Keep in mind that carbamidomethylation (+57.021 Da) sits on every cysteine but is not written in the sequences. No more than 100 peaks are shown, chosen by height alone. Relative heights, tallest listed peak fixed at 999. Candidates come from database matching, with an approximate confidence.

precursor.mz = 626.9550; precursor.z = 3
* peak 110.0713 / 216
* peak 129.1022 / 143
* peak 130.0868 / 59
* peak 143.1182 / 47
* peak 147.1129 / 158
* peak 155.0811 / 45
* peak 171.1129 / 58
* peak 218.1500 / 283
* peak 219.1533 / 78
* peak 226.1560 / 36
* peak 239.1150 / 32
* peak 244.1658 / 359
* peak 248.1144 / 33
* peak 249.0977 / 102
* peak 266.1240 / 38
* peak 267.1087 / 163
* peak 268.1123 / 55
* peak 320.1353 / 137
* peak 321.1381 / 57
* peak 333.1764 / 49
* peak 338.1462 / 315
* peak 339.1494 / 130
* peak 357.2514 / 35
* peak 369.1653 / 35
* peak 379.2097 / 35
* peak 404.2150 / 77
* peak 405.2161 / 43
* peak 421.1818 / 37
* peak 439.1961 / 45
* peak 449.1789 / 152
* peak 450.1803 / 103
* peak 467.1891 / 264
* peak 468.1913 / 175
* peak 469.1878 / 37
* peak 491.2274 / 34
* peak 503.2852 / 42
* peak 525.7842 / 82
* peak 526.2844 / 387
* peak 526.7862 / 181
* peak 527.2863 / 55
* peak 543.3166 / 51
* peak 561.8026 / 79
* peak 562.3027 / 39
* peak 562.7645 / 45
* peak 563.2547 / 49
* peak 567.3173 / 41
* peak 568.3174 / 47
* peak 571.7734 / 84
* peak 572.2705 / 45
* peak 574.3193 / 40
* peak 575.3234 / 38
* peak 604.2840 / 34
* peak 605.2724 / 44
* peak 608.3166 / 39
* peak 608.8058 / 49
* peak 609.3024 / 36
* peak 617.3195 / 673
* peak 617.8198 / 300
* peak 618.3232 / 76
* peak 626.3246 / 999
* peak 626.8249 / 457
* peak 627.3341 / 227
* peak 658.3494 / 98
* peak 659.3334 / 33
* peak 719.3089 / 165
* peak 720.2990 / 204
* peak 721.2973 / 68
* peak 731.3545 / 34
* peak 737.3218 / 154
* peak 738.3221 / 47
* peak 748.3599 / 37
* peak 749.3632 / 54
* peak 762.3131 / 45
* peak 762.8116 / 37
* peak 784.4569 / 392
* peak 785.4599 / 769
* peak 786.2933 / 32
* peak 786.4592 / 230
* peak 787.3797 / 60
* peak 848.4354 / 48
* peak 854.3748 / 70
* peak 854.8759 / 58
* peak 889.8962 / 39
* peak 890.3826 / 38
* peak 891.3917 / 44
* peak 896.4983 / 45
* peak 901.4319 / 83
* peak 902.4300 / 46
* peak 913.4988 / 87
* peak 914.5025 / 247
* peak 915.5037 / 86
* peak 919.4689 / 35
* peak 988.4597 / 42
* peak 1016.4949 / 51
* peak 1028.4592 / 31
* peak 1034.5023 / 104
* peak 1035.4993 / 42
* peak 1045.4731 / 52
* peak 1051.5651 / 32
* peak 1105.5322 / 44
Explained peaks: {"147.1129": "y1 +K", "244.1658": "y2 +P", "357.2514": "y3 +I", "543.3166": "y5 +AD", "658.3494": "y6 +D", "787.3797": "y7 +E", "901.4319": "y8 +N", "988.4597": "y9 +S", "1045.4731": "y10 +G", "571.7734": "y11++ +P", "266.1240": "b2 +QH", "379.2097": "b3 +L", "737.3218": "b6 +END", "369.1653": "b6++", "891.3917": "b8 +PG", "129.1022": "y1-H2O", "130.0868": "y1-NH3", "226.1560": "y2-H2O", "526.2844": "y5-NH3", "1028.4592": "y10-NH3", "562.7645": "y11-H2O++", "563.2547": "y11-NH3++", "248.1144": "b2-H2O", "249.0977": "b2-NH3", "491.2274": "b4-NH3", "604.2840": "b5-H2O", "605.2724": "b5-NH3", "719.3089": "b6-H2O", "720.2990": "b6-NH3", "110.0713": "immonium H", "527.2863": "y5-NH3 isotope", "572.2705": "y11++ isotope", "721.2973": "b6-NH3 isotope", "738.3221": "b6 isotope", "902.4300": "y8 isotope"}
Candidate peptides:
1. QHLENDPGSNEDADIPK - confident
Modifications: none
Molecular formula: C77H119N23O32
Calculated mass: 1877.8391 Da
Protein match: Thioredoxin-like protein 1 (Txnl1, Q8CDN6)
Position in protein: 105-121
Looks chimeric with: EAHEPLAVADAK (2+, m/z 625.82): y2 218.1500, y3 333.1764, b3 338.1462, y4 404.2150, b4 467.1891, y5 503.2852, y6 574.3193, b7 748.3599, y8 784.4569, y9 913.4988

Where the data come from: Sample organism: Mus musculus. Nuclear/cytoplasmic protein kit extraction, sonication, acetone precipitation, trypsin digestion, DTT/IAA; nanoLC (EASY-nLC 1200, 25 cm C18, 90 min gradient) on Orbitrap Exploris 480 with FAIMS (-45/-65 V), DDA top-25 HCD. Experimental condition: material: primary myoblasts; genotype: floxed control (Tnf flox); time: 2 days differentiation; extract: nuclear protein fraction. The protease here was trypsin. Data were collected with HCD fragmentation on Orbitrap Exploris 480.